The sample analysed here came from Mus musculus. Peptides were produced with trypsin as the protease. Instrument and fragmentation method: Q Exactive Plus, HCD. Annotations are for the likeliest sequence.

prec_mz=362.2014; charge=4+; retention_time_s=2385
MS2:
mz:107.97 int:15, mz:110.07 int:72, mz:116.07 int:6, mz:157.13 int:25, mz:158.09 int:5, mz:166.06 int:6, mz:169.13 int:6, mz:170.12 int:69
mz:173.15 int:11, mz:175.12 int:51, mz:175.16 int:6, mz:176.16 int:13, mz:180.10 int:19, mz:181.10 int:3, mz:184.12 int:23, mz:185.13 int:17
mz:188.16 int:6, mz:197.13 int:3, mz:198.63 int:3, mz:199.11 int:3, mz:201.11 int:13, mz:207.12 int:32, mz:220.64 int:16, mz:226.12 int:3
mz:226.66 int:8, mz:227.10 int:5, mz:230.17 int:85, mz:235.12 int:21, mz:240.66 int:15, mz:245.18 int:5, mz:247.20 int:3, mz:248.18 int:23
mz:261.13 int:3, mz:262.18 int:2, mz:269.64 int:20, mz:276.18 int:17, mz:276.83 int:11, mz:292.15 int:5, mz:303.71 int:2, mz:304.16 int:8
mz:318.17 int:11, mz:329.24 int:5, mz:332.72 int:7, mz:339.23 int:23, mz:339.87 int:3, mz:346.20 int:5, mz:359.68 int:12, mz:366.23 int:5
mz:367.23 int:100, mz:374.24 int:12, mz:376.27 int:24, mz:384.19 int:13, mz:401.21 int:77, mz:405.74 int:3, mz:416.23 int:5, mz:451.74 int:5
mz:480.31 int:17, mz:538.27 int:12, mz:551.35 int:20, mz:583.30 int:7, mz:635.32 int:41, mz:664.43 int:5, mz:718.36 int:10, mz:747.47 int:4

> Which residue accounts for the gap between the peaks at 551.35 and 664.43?
The spacing comes out at 113.08. That corresponds to leucine or isoleucine (L/I), residue mass 113.08.

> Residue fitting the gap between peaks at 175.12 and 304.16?
Observed difference: 129.04. Matching residue: glutamate (E). Residue mass: 129.04.

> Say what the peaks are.
175.12 y1 +R, 304.16 y2 +E, 401.21 y3 +P, 201.11 y3^2+, 538.27 y4 +H, 269.64 y4^2+, 635.32 y5 +P, 318.17 y5^2+, 367.23 b1 +[+229.1629]-H, 184.12 b1^2+, 480.31 b2 +L, 240.66 b2^2+, 551.35 b3 +A, 276.18 b3^2+, 664.43 b4 +L, 332.72 b4^2+, 158.09 y1-NH3, 384.19 y3-NH3, 261.13 y4-NH3^2+, 718.36 y6-CH4SO, 747.47 b5-CH4SO, 339.23 a1, 346.20 precursor-CH4SO^4+, 157.13 internal LA-CO, 185.13 internal LA, 199.11 internal PE-CO, 207.12 internal PH-CO, 227.10 internal PE, 235.12 internal PH, 110.07 imm H, 230.17 tag ion

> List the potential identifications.
[+229.1629]-HLALM[+15.9949]PHPER
Match probability: 0.99
Runners-up: none in contention

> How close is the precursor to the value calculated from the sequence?
The m/z should be 362.2026 in theory, so the error is -3.2 ppm.

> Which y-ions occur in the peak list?
y1, y2, y3, y4 and y5.

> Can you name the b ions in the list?
b1, b2, b3 and b4.